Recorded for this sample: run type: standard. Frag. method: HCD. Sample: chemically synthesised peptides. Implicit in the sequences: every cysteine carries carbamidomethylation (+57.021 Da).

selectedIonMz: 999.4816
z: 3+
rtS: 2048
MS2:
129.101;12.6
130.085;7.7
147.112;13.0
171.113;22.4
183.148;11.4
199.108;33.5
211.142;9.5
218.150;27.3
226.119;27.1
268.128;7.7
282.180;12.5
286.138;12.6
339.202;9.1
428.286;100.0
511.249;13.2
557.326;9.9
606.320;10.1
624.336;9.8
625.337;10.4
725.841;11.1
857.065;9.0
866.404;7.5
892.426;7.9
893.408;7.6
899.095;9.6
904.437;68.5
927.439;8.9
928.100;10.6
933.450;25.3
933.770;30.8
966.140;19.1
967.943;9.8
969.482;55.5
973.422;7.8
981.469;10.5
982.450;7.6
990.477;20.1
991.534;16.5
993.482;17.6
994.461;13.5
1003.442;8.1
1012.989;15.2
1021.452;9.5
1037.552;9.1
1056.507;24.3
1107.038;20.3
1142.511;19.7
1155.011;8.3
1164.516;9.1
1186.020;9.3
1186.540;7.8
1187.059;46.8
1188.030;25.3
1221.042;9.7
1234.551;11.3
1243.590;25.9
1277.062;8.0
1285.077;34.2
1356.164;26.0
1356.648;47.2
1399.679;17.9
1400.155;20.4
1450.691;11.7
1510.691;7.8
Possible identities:
1. TPSPQLCTSSPPRHPSCDSFSLEPLAK [0.99]
Modifications: only the fixed ones; Formula: C128H202N36O43S2; Monoisotopic mass: 2995.4168 Da; Intensity explained: 67%; Observed mass: 2995.423 Da
Explained peaks: 428.29 y4, 904.44 y24+++, 969.48 y17++, 1187.06 y21++, 1285.08 b23++, 199.11 b2, 218.15 y2, 226.12 internal-PQ, 1356.16 y24++, 1243.59 y22++, 933.45 y25+++, 1056.51 y19++, 171.11 a2, 1107.04 y20++, 1399.68 y25++, 993.48 parent-H2O+++, 991.53 y9, 1012.99 y18++, 511.25 b5, 147.11 y1, 129.10 y1-H2O, 286.14 b3, 282.18 internal-PLA, 1450.69 y13, 183.15 internal-PL-CO, 725.84 y13++, 606.32 b6-H2O, 557.33 y5, 624.34 b6, 211.14 internal-PL, 339.20 internal-PQL, 1155.01 b21-H2O++, 1003.44 b18++, 268.13 b3-H2O, 130.09 y1-NH3